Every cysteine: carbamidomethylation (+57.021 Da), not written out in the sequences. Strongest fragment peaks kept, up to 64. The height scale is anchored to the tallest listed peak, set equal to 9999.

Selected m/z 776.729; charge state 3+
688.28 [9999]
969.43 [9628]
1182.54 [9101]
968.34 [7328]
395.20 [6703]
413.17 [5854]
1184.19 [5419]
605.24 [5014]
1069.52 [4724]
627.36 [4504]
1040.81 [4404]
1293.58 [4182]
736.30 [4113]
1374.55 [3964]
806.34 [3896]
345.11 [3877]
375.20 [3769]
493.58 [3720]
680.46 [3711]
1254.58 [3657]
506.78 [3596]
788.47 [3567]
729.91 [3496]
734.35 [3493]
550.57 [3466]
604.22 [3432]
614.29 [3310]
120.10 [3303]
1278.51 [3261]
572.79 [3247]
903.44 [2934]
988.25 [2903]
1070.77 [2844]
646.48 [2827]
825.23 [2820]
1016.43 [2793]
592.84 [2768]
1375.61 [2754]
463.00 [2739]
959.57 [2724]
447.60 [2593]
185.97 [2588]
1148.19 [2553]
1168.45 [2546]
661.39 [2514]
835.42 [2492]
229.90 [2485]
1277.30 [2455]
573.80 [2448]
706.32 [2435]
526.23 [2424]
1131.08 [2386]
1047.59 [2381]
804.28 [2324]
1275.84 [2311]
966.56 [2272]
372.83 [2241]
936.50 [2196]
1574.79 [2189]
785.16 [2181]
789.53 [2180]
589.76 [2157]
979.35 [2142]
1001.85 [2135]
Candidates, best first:
1. (-17.03)-QAETLTQDYIITPHALPMFR | probable
PTMs: cyclisation to pyroglutamate on the N-terminus | Monoisotopic mass: 2327.1620 Da | Matched intensity: 22% | Backbone bonds with an ion: 7 of 19 | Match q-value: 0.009 | Taxon: Homo sapiens
Peak labels:
688.28 [9999] "unassigned"
969.43 [9628] "unassigned"
1182.54 [9101] "y10"
968.34 [7328] "y8"
395.20 [6703] "y10+++ or b4-H2O"
413.17 [5854] "b4"
1184.19 [5419] "unassigned"
605.24 [5014] "unassigned"
1069.52 [4724] "y9"
627.36 [4504] "b6"
1040.81 [4404] "unassigned"
1293.58 [4182] "unassigned"
736.30 [4113] "unassigned"
1374.55 [3964] "unassigned"
806.34 [3896] "unassigned"
345.11 [3877] "unassigned"
375.20 [3769] "unassigned"
493.58 [3720] "unassigned"
680.46 [3711] "unassigned"
1254.58 [3657] "unassigned"
506.78 [3596] "unassigned"
788.47 [3567] "unassigned"
729.91 [3496] "unassigned"
734.35 [3493] "y6"
550.57 [3466] "unassigned"
604.22 [3432] "unassigned"
614.29 [3310] "unassigned"
120.10 [3303] "Imm-F"
1278.51 [3261] "unassigned"
572.79 [3247] "unassigned"
903.44 [2934] "unassigned"
988.25 [2903] "unassigned"
1070.77 [2844] "unassigned"
646.48 [2827] "unassigned"
825.23 [2820] "unassigned"
1016.43 [2793] "b9-NH3"
592.84 [2768] "unassigned"
1375.61 [2754] "unassigned"
463.00 [2739] "unassigned"
959.57 [2724] "unassigned"
447.60 [2593] "unassigned"
185.97 [2588] "unassigned"
1148.19 [2553] "unassigned"
1168.45 [2546] "unassigned"
661.39 [2514] "unassigned"
835.42 [2492] "unassigned"
229.90 [2485] "unassigned"
1277.30 [2455] "unassigned"
573.80 [2448] "unassigned"
706.32 [2435] "unassigned"
526.23 [2424] "b5"
1131.08 [2386] "unassigned"
1047.59 [2381] "unassigned"
804.28 [2324] "unassigned"
1275.84 [2311] "unassigned"
966.56 [2272] "unassigned"
372.83 [2241] "unassigned"
936.50 [2196] "unassigned"
1574.79 [2189] "unassigned"
785.16 [2181] "unassigned"
789.53 [2180] "unassigned"
589.76 [2157] "unassigned"
979.35 [2142] "unassigned"
1001.85 [2135] "unassigned"

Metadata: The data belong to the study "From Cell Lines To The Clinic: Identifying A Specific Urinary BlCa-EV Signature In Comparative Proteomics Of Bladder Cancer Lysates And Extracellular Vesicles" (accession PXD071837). The material is from Homo sapiens. Digestion enzyme: trypsin. Run on Orbitrap Eclipse, fragmented with HCD. Fragment masses are of low resolution, good to about 0.5 m/z.